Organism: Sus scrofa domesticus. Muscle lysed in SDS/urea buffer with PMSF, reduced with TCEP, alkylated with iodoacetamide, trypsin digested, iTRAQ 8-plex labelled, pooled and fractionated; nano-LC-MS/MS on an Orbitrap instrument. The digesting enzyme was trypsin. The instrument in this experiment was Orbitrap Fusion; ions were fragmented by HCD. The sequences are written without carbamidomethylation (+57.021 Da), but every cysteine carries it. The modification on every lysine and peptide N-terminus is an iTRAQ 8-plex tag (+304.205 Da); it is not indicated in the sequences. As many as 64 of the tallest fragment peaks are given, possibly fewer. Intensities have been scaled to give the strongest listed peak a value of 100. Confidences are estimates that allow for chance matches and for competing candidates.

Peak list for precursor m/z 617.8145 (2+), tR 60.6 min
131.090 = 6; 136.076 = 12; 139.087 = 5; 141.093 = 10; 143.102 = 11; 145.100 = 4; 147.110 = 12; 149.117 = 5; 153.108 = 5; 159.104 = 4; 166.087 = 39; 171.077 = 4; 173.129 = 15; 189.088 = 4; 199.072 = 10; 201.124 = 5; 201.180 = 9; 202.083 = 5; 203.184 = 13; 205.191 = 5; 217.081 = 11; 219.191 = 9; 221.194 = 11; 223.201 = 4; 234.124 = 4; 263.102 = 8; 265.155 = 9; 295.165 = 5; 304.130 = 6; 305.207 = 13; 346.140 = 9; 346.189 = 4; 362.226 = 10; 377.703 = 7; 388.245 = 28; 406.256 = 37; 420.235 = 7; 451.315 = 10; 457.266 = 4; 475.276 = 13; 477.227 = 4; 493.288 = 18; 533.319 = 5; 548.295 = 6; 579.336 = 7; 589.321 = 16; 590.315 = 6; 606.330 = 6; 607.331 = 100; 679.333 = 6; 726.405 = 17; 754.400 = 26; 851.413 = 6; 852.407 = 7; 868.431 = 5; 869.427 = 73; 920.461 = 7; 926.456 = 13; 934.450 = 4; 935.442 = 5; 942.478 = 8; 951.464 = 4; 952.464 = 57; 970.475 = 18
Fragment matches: 166.087 y1+, 265.155 y2+, 406.256 b1+, 493.288 b2+, 607.331 b3+, 754.400 b4+, 869.427 b5+, 970.475 b6+, 475.276 b2-H2O+, 589.321 b3-H2O+, 590.315 b3-NH3+, 851.413 b5-H2O+, 852.407 b5-NH3+, 952.464 b6-H2O+, 579.336 a3+, 726.405 a4+, 942.478 a6+, 173.129 internal TV-CO, 189.088 internal DT-CO, 199.072 internal DT-H2O, 201.124 internal TV, 202.083 internal SN, 217.081 internal DT, 263.102 internal FD
ID: TSNFDTVF
Posterior probability: 0.99
Modified residues: only the fixed ones | Calculated monoisotopic mass: 1233.6184 Da | Bond coverage: 7 of 7 | Observed mass: 1233.614 Da